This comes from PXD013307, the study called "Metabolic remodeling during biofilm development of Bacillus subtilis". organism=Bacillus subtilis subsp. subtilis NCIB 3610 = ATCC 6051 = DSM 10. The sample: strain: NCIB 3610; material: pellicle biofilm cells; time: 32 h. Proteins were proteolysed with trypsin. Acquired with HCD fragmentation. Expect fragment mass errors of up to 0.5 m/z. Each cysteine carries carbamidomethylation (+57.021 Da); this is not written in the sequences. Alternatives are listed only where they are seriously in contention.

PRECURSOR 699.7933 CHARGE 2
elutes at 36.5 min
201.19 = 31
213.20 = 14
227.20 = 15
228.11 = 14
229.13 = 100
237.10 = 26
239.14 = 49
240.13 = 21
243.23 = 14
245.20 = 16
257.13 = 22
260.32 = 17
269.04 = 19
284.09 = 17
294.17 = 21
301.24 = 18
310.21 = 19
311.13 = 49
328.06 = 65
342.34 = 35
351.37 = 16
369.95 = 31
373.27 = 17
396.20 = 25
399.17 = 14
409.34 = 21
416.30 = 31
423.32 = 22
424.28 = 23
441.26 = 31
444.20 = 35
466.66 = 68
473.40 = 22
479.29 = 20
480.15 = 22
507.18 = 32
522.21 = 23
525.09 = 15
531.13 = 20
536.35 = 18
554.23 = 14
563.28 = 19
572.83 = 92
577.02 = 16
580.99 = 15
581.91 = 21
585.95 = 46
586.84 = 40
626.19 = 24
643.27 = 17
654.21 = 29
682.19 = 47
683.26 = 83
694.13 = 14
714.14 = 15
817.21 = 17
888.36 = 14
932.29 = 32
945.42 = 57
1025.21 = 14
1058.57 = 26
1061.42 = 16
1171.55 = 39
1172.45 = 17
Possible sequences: {"THMHFYDETAF": "99%"}
Modifications: none
Chemical formula: C64H83N15O19S
Bonds covered: 7 of 10
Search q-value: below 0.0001
Fragment matches:
- y2, 237.10
- b2, 239.14
- b7^2+, 466.66
- b4, 507.18
- y9^2+, 580.99
- a5, 626.19
- b5, 654.21
- b6, 817.21
- b7, 932.29
- b8, 1061.42